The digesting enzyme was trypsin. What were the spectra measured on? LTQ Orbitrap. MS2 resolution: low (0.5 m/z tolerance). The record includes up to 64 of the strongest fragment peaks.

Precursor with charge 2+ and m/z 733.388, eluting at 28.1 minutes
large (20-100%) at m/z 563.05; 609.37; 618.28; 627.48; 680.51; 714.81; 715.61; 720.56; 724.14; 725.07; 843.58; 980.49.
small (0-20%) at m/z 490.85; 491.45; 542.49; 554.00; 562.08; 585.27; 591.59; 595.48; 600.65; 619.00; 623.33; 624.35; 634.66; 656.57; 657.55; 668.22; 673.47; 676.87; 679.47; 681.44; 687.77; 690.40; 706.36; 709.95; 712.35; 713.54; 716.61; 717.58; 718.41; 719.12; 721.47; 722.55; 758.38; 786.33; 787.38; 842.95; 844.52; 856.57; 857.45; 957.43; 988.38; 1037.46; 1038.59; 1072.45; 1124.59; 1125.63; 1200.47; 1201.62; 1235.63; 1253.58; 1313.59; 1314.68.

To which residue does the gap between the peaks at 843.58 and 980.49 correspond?
The gap is 136.91, which matches histidine (H), residue mass 137.06.

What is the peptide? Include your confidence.
LVESGHYASQQIK[Label:13C(6)]
Confidence: near certain
Competing matches: none close

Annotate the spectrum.
y5	609.37
y6	680.51
y7	843.58
y8	980.49
y8^2	490.85
y9	1037.46
y10	1124.59
y10^2	563.05
y11	1253.58
y11^2	627.48
y12^2	676.87
b6	623.33
b7	786.33
b8	857.45
b10	1072.45
b11	1200.47
b12	1313.59
y11-H2O	1235.63
y11-H2O^2	618.28
a7	758.38
precursor-H2O^2	724.14
b6+i	624.35
y6+i	681.44
b7+i	787.38
y7+i	844.52
y9+i	1038.59
y10+i	1125.63
b11+i	1201.62
b12+i	1314.68

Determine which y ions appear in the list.
y5, y6, y7, y8, y9, y10, y11 and y12.

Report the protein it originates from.
Triple functional domain protein (Trio, Q0KL02), residues 408 to 420.

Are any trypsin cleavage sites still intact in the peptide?
Count: 0.

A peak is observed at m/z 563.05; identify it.
The peak at m/z 563.05 is assigned to y10^2, which represents the last 10 residues (SGHYASQQIK), charge 2+.